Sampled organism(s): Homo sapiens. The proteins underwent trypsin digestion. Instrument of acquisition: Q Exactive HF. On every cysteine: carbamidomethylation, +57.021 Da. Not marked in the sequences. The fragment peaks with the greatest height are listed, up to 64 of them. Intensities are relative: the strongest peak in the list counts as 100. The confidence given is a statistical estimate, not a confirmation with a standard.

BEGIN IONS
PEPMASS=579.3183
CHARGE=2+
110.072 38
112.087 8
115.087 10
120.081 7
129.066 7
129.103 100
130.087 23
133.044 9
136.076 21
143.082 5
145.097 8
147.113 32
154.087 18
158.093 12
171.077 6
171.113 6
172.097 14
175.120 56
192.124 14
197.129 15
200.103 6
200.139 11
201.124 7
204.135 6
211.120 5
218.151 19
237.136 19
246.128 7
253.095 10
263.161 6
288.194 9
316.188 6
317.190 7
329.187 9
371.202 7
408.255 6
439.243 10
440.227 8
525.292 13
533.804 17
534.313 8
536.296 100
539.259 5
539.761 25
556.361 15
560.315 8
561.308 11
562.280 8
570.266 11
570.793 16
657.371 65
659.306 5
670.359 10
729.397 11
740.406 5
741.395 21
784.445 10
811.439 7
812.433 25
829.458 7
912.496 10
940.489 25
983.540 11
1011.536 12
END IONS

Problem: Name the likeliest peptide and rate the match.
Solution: ARLQ(+0.98)EAAAQAK
Confidence: strong

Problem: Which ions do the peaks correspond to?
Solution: 147.11 y1; 218.15 y2; 670.36 b6; 741.40 b7; 371.20 b7++; 812.43 b8; 940.49 b9; 1011.54 b10; 129.10 y1-H2O; 130.09 y1-NH3; 200.14 y2-H2O; 201.12 y2-NH3; 329.19 y3-NH3; 912.50 y9-H2O; 211.12 b2-NH3; 983.54 a10; 112.09 imm. R-NH3

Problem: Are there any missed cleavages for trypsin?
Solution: 1 left uncut: after R2.

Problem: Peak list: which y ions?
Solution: y1 and y2.